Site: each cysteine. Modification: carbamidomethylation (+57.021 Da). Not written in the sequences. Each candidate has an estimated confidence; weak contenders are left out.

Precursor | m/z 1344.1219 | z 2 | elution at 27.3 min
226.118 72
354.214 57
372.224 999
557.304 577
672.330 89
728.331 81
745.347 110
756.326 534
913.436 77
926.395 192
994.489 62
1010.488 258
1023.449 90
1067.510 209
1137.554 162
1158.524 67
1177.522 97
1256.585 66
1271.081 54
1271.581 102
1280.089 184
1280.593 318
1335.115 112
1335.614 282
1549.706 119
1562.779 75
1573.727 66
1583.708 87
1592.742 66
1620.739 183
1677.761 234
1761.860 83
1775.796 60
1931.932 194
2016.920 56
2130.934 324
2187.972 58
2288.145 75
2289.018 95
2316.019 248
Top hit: GAP(+15.99)GDRGEP(+15.99)GPPGPAGFAGPP(+15.99)GADGQPGAK
Estimated confidence: uncertain, 60%
Precursor neutral mass: 2686.229 Da
Peak labels:
226.118 72 int(QP)
354.214 57 y4-H2O
372.224 999 y4
557.304 577 y6
672.330 89 y7
728.331 81 a8
745.347 110 ?
756.326 534 b8
913.436 77 y10
926.395 192 b10
994.489 62 ?
1010.488 258 y11
1023.449 90 b11
1067.510 209 y12
1137.554 162 y25²⁺
1158.524 67 b26²⁺
1177.522 97 b13
1256.585 66 ?
1271.081 54 b29²⁺
1271.581 102 y28-NH3²⁺
1280.089 184 y28²⁺
1280.593 318 y28²⁺ 13C
1335.115 112 precursor-H2O²⁺
1335.614 282 precursor-NH3²⁺
1549.706 119 b17
1562.779 75 ?
1573.727 66 ?
1583.708 87 ?
1592.742 66 a18
1620.739 183 b18
1677.761 234 b19
1761.860 83 y20
1775.796 60 ?
1931.932 194 y22
2016.920 56 ?
2130.934 324 b24
2187.972 58 b25
2288.145 75 ?
2289.018 95 ?
2316.019 248 b26

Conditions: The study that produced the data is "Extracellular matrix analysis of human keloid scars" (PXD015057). Source organism: Homo sapiens. Sample conditions: material: dermis (de-epithelialized skin); extract: 4 M guanidine hydrochloride (integral ECM fraction). The digest was prepared with trypsin. Instrument for these spectra: Q Exactive.